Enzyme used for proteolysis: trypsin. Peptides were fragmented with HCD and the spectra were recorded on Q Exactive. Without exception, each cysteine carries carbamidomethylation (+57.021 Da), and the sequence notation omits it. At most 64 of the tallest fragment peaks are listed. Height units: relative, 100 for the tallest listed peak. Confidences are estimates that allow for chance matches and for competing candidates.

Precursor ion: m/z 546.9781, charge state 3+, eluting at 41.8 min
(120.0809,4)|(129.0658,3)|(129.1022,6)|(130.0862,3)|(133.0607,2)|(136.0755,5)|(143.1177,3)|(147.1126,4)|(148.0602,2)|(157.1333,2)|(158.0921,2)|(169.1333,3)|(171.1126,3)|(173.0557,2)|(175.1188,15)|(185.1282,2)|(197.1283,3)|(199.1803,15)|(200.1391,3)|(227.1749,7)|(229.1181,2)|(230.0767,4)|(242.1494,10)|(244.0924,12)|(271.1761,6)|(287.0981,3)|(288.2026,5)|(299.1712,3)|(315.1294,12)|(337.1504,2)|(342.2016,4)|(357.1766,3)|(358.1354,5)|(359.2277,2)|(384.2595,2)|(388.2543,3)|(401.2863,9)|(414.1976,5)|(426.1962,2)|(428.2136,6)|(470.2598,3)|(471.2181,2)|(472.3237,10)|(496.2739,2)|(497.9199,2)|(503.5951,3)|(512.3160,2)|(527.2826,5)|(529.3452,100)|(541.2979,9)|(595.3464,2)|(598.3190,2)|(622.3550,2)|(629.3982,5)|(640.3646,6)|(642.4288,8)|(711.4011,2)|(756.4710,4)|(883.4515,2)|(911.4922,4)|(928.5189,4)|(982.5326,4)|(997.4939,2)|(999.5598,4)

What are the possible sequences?
LLDQAVAGDNIGALLR (99%)

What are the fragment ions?
int AG at 129.0658, int AV-CO at 143.1177, int AL-CO at 157.1333, y1-NH3 at 158.0921, int AV at 171.1126, int GD at 173.0557, y1 at 175.1188, int AL at 185.1282, a2 at 199.1803, b2 at 227.1749, int LD at 229.1181, int DN at 230.0767, int AVA at 242.1494, int DQ at 244.0924, y2-NH3 at 271.1761, int GDN at 287.0981, y2 at 288.2026, int QAV at 299.1712, int DQA at 315.1294, b3 at 342.2016, int LDQ at 357.1766, int AGDN at 358.1354, y3-NH3 at 384.2595, y3 at 401.2863, int DQAV at 414.1976, int LDQA at 428.2136, b4 at 470.2598, y4 at 472.3237, y5-NH3 at 512.3160, y5 at 529.3452, b5 at 541.2979, b6-H2O at 622.3550, b6 at 640.3646, y6 at 642.4288, b7 at 711.4011, y7 at 756.4710, b9 at 883.4515, y9-NH3 at 911.4922, y9 at 928.5189, y10-NH3 at 982.5326, b10 at 997.4939, y10 at 999.5598

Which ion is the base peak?
That peak, m/z 529.3452, is y5: the last 5 residues (GALLR), charge 1+.

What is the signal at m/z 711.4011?
The ion b7 accounts for m/z 711.4011: the first 7 residues (LLDQAVA), charge 1+.

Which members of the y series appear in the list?
y1, y2, y3, y4, y5, y6, y7, y9 and y10.